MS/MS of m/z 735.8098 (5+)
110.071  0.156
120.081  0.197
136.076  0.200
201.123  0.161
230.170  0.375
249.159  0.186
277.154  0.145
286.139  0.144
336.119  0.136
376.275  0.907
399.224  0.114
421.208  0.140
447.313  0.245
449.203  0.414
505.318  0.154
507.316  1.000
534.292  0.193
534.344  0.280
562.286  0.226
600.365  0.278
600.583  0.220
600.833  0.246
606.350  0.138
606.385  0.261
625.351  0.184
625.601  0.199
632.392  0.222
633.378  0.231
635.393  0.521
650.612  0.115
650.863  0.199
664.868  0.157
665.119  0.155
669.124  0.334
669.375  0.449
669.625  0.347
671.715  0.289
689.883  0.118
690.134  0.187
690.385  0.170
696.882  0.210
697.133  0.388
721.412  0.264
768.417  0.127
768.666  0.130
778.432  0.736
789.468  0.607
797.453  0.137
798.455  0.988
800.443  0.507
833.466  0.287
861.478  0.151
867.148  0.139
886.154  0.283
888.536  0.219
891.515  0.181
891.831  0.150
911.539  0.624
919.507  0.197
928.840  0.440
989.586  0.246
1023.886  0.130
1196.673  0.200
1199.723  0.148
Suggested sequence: (+229.16)-RPQPSGSK(+229.16)EDK(+229.16)DGSLEVTGQLGDVMK(+229.16)
Certainty: probable
Mods: a TMT 6/10/11-plex tag on the N-terminus, a TMT 6/10/11-plex tag on K8, a TMT 6/10/11-plex tag on K11 and a TMT 6/10/11-plex tag on K26 | Elemental formula: C146[13C]16H272N38[15N]4O51S | Calculated mass: 3674.0120 Da | Error: +0.2 ppm | Intensity explained: 36% | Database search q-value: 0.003 | Protein: Lon protease homolog, mitochondrial (Lonp1, Q8CGK3) | Residues: 775-800 | Precursor neutral mass: 3674.013 Da
Annotated peaks:
507.316: y2
376.275: y1
778.432: y5
800.443: b16^3
928.840: b20^3
230.170: whole tag
671.715: b12^3
833.466: b17^3
886.154: b19^3
721.412: y4
606.385: y3
633.378: b11^3
919.507: precursor^4
891.515: y6
286.139: int(LGD)
867.148: b18^3
1023.886: b23^3

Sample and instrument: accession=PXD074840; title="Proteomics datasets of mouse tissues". Sampled organism(s): Mus musculus. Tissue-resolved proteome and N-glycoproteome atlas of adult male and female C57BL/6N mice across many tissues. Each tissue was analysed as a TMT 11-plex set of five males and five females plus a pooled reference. Conditions of this sample: strain: C57BL/6N; sex: male and female mixed in TMT set. The proteins had been digested by trypsin. These are HCD spectra acquired on Orbitrap Exploris 240.